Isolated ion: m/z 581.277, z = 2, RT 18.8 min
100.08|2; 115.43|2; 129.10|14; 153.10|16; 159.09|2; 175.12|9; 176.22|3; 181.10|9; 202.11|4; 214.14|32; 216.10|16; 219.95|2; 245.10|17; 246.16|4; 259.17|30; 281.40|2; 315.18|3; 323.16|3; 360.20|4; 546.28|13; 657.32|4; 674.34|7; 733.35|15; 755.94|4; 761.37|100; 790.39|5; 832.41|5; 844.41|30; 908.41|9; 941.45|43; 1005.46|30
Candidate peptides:
1. GVPM[Oxidation]SQWNAR (99%)
Modifications: oxidation on M4; Monoisotopic mass: 1160.5397 Da; Cleavages seen: 8 of 9; Source protein: Carbohydrate binding domain cbm49 protein (ACA1_245650, L8GK98); Protein positions: 40-49; Species: Acanthamoeba castellanii; Observed mass: 1160.539 Da; Termini: one end was not made by the enzyme
Explained peaks:
100.08|2 <unassigned>; 115.43|2 <unassigned>; 129.10|14 <a2>; 153.10|16 <unassigned>; 159.09|2 <Imm-W>; 175.12|9 <y1>; 176.22|3 <unassigned>; 181.10|9 <unassigned>; 202.11|4 <unassigned>; 214.14|32 <unassigned>; 216.10|16 <internal SQ>; 219.95|2 <unassigned>; 245.10|17 <internal PM[Oxidation]>; 246.16|4 <y2>; 259.17|30 <unassigned>; 281.40|2 <unassigned>; 315.18|3 <unassigned>; 323.16|3 <unassigned>; 360.20|4 <y3>; 546.28|13 <y4>; 657.32|4 <unassigned>; 674.34|7 <y5>; 733.35|15 <unassigned>; 755.94|4 <unassigned>; 761.37|100 <y6>; 790.39|5 <unassigned>; 832.41|5 <unassigned>; 844.41|30 <y7-64>; 908.41|9 <y7>; 941.45|43 <unassigned>; 1005.46|30 <y8>

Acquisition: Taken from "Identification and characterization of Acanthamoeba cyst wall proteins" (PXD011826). The sample originates from Acanthamoeba castellanii str. Neff. Recorded for this sample: strain: Neff; material: purified mature cyst walls. Peptides were produced with trypsin as the protease.